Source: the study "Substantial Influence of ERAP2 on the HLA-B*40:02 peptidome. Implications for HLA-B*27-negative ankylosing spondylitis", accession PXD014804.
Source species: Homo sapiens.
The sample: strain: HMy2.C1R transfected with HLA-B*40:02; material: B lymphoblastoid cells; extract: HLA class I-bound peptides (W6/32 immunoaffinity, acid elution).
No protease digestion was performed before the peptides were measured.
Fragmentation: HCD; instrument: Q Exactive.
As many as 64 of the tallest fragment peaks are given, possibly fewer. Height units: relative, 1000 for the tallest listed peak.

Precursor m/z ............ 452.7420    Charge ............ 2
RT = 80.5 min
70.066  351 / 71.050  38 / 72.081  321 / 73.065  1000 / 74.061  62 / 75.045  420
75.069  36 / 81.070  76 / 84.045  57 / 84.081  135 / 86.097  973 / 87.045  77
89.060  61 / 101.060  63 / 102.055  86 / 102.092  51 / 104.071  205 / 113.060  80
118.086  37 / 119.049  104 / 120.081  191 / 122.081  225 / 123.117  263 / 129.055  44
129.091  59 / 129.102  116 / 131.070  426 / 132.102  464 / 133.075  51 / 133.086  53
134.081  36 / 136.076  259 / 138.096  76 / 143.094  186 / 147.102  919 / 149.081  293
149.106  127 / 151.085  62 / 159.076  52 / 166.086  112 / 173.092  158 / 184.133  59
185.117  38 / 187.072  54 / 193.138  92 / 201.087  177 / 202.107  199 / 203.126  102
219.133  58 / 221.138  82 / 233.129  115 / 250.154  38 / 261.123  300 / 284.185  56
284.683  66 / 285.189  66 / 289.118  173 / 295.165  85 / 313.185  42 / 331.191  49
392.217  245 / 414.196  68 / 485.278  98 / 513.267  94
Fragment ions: [(132.102, "y1"), (295.165, "y2"), (392.217, "y3"), (201.087, "b2"), (414.196, "b5"), (513.267, "b6"), (173.092, "a2"), (313.185, "int VGGV"), (70.066, "imm(P)"), (72.081, "imm(V)"), (84.045, "imm(E-H2O)"), (86.097, "imm(L/I)"), (102.055, "imm(E)"), (136.076, "imm(Y)")]
Peptide matches:
1. AEVGGVPYL (probable, 95%)
Calculated monoisotopic mass: 903.4702 Da
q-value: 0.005
Neutral mass: 903.469 Da
Order taken from the database: A1-E2, V3-G5